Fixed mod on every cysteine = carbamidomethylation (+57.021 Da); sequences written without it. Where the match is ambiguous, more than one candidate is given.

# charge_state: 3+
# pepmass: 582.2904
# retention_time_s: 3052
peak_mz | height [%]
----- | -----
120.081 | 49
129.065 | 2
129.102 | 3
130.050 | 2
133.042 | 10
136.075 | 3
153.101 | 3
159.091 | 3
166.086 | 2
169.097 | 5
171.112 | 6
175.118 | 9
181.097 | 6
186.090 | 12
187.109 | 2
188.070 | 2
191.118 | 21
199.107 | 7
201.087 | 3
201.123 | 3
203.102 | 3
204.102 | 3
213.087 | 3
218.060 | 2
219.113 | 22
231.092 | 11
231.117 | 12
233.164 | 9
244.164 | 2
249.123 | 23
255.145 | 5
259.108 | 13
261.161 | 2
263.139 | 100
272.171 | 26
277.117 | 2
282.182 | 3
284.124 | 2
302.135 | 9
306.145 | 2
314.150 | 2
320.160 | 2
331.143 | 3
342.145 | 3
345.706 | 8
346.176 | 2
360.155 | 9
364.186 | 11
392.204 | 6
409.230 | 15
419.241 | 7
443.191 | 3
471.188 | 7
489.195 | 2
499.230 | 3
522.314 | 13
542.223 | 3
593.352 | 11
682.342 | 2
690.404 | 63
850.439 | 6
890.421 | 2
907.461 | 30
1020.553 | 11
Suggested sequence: EFTEAFLGCPAIHPR
Estimated probability: 0.99
PTMs: only the fixed ones
Formula: C79H117N21O22S
Error: +5.2 ppm
Cleavages seen: 9 of 14
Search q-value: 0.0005
Source protein: N-acetylmuramoyl-L-alanine amidase (PGLYRP2, Q96PD5)
Location: 371-385
Protein's organism: Homo sapiens
Measured neutral mass: 1743.849 Da
Identified fragments: 120.08 Imm-F; 133.04 Imm-C(cam); 169.10 internal-PA; 171.11 internal-LG; 175.12 y1; 191.12 internal-AF-CO; 201.09 internal-EA; 218.06 internal-GC; 219.11 internal-AF; 233.16 internal-FL-CO; 249.12 a2; 255.15 y2-NH3; 259.11 b2-H2O; 261.16 internal-FL; 272.17 y2; 277.12 b2; 282.18 internal-PAI; 284.12 internal-TEA-H2O; 302.14 internal-TEA; 331.14 internal-LGC; 345.71 y6++; 360.16 b3-H2O; 392.20 y3-NH3; 409.23 y3; 419.24 internal-PAIH; 489.20 b4-H2O; 522.31 y4; 593.35 y5; 690.40 y6; 850.44 y7; 890.42 y8-NH3; 907.46 y8

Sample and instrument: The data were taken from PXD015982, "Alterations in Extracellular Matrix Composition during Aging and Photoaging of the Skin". The sample was taken from Homo sapiens. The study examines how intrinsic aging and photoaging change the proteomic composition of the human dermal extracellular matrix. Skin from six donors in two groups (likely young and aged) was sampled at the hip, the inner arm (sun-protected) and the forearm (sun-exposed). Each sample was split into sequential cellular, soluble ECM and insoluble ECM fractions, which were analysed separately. The sample: material: skin, inner arm (sun-protected); extract: cellular fraction (NaCl/CHAPS). The sample was digested using trypsin. The mass spectrometer used for acquisition was LTQ Orbitrap Velos.